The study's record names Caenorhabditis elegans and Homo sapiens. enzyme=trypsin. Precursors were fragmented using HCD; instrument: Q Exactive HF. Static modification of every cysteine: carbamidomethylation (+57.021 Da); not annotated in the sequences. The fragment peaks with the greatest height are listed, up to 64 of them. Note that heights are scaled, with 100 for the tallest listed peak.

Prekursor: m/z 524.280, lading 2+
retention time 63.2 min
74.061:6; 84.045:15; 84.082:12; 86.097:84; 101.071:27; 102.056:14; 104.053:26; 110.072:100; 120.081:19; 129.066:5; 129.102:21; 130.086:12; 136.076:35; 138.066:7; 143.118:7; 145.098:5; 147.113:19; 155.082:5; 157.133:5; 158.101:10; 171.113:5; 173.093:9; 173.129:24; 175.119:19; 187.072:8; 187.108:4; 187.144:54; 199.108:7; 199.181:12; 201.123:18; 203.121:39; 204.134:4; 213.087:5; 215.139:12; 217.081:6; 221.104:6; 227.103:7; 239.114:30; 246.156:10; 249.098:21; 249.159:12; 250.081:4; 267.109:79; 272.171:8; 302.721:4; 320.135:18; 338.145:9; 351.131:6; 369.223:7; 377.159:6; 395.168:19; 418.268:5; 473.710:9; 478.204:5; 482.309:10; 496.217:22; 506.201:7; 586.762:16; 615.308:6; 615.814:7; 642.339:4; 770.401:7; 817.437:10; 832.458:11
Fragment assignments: 74.061: imm(T), 84.045: imm(Q-NH3), 84.082: imm(K-NH3), 86.097: imm(L/I), 101.071: imm(Q), 104.053: imm(M), 129.102: y(1)-H2O, 130.086: y(1)-NH3, 147.113: y(1), 203.121: a(2), 418.268: y(4), 817.437: y(8)
Potential peptides:
1. MVDGVQLGTK	0.90
Modified residues: none
Calculated monoisotopic mass: 1046.5430 Da
Matched intensity: 27%
Bond coverage: 3 of 9
Protein: Thioredoxin domain-containing protein (prdx-6, Q8MXT1)
Protein positions: 161-170
Taxon: Caenorhabditis elegans
Precursor neutral mass: 1046.545 Da
Stretches of unproven order: M1-V2, D3-Q6, L7-T9